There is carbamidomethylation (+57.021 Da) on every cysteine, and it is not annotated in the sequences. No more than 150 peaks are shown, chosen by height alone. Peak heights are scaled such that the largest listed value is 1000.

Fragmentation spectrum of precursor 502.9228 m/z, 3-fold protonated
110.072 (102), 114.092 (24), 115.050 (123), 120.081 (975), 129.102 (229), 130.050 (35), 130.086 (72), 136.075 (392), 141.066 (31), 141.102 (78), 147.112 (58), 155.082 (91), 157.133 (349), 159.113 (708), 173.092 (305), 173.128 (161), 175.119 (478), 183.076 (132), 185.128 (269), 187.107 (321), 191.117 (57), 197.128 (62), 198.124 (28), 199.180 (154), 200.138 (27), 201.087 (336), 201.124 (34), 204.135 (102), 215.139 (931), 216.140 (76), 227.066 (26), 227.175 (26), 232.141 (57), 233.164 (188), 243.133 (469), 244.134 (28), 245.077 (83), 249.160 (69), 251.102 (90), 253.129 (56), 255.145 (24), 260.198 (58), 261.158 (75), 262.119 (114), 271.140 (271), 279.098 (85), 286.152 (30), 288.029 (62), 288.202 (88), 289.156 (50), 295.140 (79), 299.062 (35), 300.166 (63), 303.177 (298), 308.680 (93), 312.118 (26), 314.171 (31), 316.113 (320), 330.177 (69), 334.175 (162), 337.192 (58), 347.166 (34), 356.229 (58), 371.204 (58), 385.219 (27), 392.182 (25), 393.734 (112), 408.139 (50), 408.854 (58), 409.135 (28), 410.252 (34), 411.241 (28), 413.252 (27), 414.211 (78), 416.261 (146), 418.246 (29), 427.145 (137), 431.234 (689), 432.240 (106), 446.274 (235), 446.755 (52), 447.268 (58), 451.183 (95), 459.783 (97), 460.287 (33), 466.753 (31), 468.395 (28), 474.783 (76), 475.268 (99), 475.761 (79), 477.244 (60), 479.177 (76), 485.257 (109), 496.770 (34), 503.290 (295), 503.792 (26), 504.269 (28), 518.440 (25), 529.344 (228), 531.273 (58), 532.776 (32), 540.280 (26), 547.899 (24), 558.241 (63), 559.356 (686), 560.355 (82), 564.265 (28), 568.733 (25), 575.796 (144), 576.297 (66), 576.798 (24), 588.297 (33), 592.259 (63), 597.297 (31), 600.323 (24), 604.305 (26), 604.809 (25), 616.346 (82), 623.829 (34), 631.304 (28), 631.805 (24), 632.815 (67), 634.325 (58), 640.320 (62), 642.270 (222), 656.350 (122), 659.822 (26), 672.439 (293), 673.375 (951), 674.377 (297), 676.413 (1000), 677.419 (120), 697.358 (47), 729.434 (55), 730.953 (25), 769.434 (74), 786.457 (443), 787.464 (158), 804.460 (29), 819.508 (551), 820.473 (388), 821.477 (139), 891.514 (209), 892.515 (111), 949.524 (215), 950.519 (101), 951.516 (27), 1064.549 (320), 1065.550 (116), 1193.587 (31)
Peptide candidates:
1. LEAEDYLK[GG]QQR, probability 99%
Formula: C64H103N19O23 | Backbone bonds with an ion: 9 of 10 | Protein match: Phosphoinositide 3-kinase regulatory subunit 4 (Pik3r4, Q8VD65) | Residues: 302-312 | Taxon: Mus musculus | Precursor neutral mass: 1505.747 Da
Peak identities: 175.119: y1, 303.177: y2, 431.234: y3, 673.375: y4, 337.192: y4²⁺, 786.457: y5, 393.734: y5²⁺, 949.524: y6, 475.268: y6²⁺, 1064.549: y7, 532.776: y7²⁺, 1193.587: y8, 597.297: y8²⁺, 632.815: y9²⁺, 243.133: b2, 314.171: b3, 558.241: b5, 286.152: y2-NH3, 414.211: y3-NH3, 656.350: y4-NH3, 769.434: y5-NH3, 385.219: y5-NH3²⁺, 466.753: y6-NH3²⁺, 588.297: y8-H2O²⁺, 215.139: a2, 316.113: int. AED, 392.182: int. DYL, 408.139: int. EDY, 479.177: int. AEDY, 136.075: immonium Y, 216.140: a2 iso1, 244.134: b2 iso1, 432.240: y3 iso1, 674.377: y4 iso1, 787.464: y5 iso1, 950.519: y6 iso1, 951.516: y6 iso2, 1065.550: y7 iso1

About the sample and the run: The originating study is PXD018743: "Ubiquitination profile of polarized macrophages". Taxonomy: Mus musculus. Sample details: material: macrophages; treatment: lipopolysaccharide; extract: K-ε-GG ubiquitin remnant peptide enrichment. The proteins were cleaved with trypsin. Spectra were recorded on Q Exactive using HCD fragmentation.